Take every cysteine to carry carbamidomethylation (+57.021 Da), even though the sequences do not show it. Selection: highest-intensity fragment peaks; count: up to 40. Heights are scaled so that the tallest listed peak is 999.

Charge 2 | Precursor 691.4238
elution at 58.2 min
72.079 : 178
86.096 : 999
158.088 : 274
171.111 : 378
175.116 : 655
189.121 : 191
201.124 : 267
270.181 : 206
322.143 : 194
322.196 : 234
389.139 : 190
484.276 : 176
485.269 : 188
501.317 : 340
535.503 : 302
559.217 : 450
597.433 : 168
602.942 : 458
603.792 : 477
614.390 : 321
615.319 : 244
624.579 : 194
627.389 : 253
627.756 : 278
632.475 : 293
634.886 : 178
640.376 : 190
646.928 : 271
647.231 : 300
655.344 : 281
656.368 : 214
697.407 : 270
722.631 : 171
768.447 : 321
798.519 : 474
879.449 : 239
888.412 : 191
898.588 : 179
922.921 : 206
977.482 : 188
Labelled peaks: y1 +R (175.116), y4 +PTK (501.317), y5 +I (614.390), y7 +AL (798.519), y11^2 (634.886), b4 (485.269), b7 +VAL (768.447), immonium V (72.079), immonium L/I (86.096)
Assignment: ILEEVALIPTKR
How sure: confident
Modified residues: none | Mass error: -0.7 ppm | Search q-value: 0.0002 | From protein: 40S ribosomal protein S17-4 (L484_027227, W9S189) | Stretches of unproven order: L2-E4, A6-L7, P9-K11

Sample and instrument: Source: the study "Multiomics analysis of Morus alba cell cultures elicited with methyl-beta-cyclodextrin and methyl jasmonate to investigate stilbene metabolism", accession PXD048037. The origin of the sample is Morus alba. Experimental condition: material: suspension culture cells; extract: total protein, phenol extraction, tryptic digest; time: 72 h. The digestion used trypsin. Acquisition details: instrument 6550 iFunnel Q-TOF LC/MS, fragmentation CID.